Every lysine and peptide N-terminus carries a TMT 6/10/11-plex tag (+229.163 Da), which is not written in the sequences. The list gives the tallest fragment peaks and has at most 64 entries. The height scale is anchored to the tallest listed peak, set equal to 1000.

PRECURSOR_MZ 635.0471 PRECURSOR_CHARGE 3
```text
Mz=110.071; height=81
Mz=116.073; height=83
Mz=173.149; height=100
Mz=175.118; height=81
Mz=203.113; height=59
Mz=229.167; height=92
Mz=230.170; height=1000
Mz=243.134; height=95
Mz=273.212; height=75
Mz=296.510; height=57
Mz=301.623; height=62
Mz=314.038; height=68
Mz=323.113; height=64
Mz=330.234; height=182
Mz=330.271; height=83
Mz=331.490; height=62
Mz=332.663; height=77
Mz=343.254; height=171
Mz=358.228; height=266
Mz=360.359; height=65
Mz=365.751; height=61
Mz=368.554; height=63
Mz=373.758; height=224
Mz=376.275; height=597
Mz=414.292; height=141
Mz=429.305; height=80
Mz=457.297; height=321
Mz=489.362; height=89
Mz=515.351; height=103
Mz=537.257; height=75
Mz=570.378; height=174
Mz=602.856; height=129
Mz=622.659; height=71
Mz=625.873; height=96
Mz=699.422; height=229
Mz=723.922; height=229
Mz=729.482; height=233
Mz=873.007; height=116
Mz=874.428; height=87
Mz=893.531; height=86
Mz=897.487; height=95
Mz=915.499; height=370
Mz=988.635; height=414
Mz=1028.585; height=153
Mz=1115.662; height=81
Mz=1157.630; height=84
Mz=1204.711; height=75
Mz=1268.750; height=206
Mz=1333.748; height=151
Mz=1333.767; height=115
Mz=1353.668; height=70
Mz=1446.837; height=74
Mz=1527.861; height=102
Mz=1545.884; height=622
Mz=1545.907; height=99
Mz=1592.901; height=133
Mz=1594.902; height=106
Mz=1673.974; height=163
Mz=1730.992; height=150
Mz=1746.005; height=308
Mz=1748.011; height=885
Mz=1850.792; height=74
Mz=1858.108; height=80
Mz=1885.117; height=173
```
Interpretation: QVLESELETLRK
Estimated probability: 0.99
Formula: C78[13C]8H149N19[15N]2O26 | Calculated mass: 1902.1192 Da | Precursor mass error: +0.2 ppm | Share of listed intensity explained: 51% | Cleavages seen: 8 of 11 | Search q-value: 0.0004 | Precursor neutral mass: 1902.119 Da | Order not fixed by the main ion series: S5-E6, T9-R11
Fragment annotation: intact tag = 230.170; internal LE = 243.134; a1+ = 330.234; b1+ = 358.228; y4++ = 373.758; y1+ = 376.275; a2+ = 429.305; b2+ = 457.297; y2-NH3+ = 515.351; b3+ = 570.378; y8++ = 602.856; b4+ = 699.422; y10++ = 723.922; y4-NH3+ = 729.482; b6-H2O+ = 897.487; b6+ = 915.499; y6+ = 988.635; b7+ = 1028.585; b8+ = 1157.630; y8+ = 1204.711; y9+ = 1333.748; y10+ = 1446.837; b11+ = 1527.861; y11+ = 1545.907

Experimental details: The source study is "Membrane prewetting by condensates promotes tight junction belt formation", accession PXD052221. The sample was obtained from Canis lupus familiaris. The protein sample was treated with trypsin for digestion. What were the spectra measured on? Orbitrap Fusion Lumos.